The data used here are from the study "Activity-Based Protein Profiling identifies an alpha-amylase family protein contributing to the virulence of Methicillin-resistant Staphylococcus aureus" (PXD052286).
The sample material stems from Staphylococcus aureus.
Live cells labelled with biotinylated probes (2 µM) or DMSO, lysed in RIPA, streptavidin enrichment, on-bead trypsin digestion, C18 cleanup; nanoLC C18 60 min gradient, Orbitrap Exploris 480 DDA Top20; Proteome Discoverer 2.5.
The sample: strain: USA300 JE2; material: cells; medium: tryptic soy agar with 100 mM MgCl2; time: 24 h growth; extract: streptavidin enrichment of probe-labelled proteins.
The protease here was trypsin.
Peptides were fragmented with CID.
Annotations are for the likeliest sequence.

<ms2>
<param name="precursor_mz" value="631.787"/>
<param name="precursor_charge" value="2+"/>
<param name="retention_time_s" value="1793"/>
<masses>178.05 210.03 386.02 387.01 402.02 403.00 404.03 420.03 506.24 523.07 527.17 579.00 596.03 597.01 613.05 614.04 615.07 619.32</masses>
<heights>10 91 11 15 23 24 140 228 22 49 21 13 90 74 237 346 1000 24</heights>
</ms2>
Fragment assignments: 619.32 -> y5, 506.24 -> y4, 527.17 -> b5-H2O
Putative peptide: ENADDVIAEMR, probability 0.60 / other, probability 0.40
Neutral mass: 1261.559 Da